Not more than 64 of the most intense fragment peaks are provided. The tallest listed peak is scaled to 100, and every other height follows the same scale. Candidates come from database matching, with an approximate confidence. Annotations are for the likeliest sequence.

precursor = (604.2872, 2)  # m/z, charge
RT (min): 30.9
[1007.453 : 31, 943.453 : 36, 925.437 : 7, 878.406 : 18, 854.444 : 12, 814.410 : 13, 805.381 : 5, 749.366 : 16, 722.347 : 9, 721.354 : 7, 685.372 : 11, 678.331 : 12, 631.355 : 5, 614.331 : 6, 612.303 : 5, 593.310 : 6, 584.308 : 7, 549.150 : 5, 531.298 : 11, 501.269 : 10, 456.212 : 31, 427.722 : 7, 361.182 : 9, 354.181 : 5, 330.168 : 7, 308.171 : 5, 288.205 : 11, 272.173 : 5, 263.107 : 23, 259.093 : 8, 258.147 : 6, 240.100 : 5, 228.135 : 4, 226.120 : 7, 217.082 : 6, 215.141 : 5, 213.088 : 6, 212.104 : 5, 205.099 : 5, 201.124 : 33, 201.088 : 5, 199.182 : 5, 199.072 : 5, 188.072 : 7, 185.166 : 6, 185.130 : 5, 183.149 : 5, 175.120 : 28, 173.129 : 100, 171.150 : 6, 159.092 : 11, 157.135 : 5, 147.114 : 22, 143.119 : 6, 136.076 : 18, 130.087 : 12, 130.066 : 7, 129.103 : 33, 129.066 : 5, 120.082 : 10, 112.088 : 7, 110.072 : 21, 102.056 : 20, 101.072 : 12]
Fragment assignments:
102.06 immonium E
112.09 immonium R-NH3
173.13 a2
175.12 y1
201.12 b2
288.21 y2
330.17 b3
531.30 y4
614.33 y5-CH4SO
678.33 y5
685.37 y6-CH4SO
749.37 y6
814.41 y7-CH4SO
878.41 y7
943.45 y8-CH4SO
1007.45 y8
Best hit: SIEEAM[+15.9949]NEIR [near certain, 99%]
Modified residues: oxidation on M6
Elemental formula: C48H82N14O20S
Error: +4.0 ppm
Bonds covered: 7 of 9
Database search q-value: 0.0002
Protein match: Sperm-associated antigen 7 (SPAG7, O75391)
Taxon: Homo sapiens
Neutral mass: 1206.560 Da
Residues whose order the peaks leave open: S1-I2, N7-E8

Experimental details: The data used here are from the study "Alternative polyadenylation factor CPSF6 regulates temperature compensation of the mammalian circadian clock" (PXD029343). The origin of the sample is Homo sapiens. Sample details: strain: U-2 OS; material: cells. Protein cleavage by trypsin. Note that the data were acquired on Q Exactive HF with HCD fragmentation.